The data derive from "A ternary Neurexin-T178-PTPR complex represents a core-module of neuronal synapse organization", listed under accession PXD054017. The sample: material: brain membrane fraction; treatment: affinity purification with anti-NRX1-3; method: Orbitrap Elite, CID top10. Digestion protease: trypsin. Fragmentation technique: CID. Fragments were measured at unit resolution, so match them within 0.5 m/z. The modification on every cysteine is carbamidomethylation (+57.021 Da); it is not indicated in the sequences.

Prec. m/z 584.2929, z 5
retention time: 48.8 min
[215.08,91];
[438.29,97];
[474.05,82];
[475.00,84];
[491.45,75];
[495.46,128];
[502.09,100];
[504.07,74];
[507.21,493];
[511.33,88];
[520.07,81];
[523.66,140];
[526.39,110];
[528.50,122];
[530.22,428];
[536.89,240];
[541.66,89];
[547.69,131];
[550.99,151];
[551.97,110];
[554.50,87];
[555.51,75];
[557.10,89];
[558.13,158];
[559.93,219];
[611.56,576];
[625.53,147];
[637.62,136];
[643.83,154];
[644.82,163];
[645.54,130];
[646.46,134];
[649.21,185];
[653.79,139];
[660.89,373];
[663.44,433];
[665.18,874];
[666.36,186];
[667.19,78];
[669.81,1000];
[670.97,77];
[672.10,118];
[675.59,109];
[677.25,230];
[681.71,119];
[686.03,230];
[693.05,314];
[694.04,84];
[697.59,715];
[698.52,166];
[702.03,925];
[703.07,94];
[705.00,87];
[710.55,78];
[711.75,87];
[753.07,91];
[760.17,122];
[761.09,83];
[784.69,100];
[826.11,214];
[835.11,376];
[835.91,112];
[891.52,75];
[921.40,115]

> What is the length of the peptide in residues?
The peptide has 24 residues.

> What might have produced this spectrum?
1. LEERYDDLKEEM(+15.99)TLM(+15.99)LNVPKPGHK [0.98]

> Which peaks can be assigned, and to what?
215.08,a(2)
438.29,y(4)
495.46,y(9)++
625.53,y(11)++
646.46,b(10)++ or y(6)-NH3
663.44,y(6)
835.11,b(13)++
891.52,b(14)++
921.40,b(7)

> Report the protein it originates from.
Unconventional myosin-Va (Myo5a, Q99104, Mus musculus), residues 1088 to 1111 (other genes whose proteins hold it: 1).